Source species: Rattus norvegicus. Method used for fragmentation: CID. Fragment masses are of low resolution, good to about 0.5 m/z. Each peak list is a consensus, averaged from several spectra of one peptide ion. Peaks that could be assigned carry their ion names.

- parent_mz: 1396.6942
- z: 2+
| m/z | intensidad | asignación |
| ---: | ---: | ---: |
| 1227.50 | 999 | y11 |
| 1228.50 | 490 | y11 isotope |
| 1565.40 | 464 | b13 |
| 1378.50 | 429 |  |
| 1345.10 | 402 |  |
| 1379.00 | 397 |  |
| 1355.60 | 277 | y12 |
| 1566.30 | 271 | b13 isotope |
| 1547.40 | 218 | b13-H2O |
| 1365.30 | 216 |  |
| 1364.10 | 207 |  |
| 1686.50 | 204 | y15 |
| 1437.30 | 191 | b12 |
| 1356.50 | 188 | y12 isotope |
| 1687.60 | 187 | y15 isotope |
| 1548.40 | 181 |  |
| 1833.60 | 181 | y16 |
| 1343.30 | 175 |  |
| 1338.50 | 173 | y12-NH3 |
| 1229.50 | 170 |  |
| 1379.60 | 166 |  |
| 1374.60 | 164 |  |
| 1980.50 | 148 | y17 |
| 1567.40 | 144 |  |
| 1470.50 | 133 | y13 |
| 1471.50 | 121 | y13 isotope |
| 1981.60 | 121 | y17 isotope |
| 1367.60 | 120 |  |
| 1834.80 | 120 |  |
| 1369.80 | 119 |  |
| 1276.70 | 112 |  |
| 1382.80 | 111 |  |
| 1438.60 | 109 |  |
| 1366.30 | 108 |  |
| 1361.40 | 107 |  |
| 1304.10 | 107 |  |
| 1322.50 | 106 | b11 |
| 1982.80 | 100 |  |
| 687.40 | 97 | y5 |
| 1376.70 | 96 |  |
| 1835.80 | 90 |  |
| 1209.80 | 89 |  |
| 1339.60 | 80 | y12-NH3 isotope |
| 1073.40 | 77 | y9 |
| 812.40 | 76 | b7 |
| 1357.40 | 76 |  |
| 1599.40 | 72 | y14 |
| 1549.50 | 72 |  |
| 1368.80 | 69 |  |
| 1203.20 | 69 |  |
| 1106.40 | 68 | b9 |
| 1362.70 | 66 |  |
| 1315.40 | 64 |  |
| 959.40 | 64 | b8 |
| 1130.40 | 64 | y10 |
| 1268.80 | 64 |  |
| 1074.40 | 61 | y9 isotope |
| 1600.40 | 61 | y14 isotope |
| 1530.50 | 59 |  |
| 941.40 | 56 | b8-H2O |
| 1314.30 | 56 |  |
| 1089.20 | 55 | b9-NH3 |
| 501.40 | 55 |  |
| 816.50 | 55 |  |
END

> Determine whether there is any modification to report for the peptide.
Yes, it carries oxidation on M8.

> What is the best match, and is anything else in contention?
IQETVQLM[Oxidation]FSEDQPGGSLEWLLQK (99%)

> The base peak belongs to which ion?
The signal at m/z 1227.50 corresponds to y11, namely the last 11 residues (PGGSLEWLLQK), charge 1+.

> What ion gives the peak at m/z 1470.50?
That peak, m/z 1470.50, is y13: the last 13 residues (DQPGGSLEWLLQK), charge 1+.

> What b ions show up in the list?
b7, b8, b9, b11, b12 and b13.

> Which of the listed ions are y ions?
y5, y9, y10, y11, y12, y13, y14, y15, y16 and y17.